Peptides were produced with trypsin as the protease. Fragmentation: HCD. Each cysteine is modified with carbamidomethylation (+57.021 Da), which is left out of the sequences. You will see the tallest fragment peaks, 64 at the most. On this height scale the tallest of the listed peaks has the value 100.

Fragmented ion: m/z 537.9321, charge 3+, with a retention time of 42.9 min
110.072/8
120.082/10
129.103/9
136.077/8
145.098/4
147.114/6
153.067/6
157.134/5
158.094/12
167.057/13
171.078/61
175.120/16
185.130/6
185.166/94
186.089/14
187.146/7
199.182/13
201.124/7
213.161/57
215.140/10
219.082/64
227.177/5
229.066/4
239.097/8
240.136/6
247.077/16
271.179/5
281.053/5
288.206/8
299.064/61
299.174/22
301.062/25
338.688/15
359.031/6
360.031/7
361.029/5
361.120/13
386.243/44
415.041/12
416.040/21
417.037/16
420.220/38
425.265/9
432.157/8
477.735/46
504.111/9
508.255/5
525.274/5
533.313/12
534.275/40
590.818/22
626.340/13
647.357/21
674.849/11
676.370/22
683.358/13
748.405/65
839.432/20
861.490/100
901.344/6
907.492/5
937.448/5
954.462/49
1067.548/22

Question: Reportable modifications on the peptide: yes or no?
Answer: No modifications to list.

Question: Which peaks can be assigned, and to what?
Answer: 175.120 is y1 +R | 288.206 is y2 +I | 425.265 is y3 +H | 676.370 is y5 +HN | 338.688 is y5^2 | 839.432 is y6 +Y | 420.220 is y6^2 | 954.462 is y7 +D | 477.735 is y7^2 | 1067.548 is y8 +L | 534.275 is y8^2 | 590.818 is y9^2 +L | 626.340 is y10^2 +A | 683.358 is y11^2 +N | 247.077 is b2 +DM | 361.120 is b3 +N | 432.157 is b4 +A | 158.094 is y1-17 | 271.179 is y2-17 | 525.274 is y8-18^2 | 674.849 is y11-17^2 | 229.066 is b2-18 | 219.082 is a2 | 299.174 is internal NAL | 110.072 is imm H | 136.077 is imm Y

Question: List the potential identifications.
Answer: DMNALLDYHNHIR (very high)

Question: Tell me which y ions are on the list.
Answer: y1, y2, y3, y5, y6, y7, y8, y9, y10 and y11.

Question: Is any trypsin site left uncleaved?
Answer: No.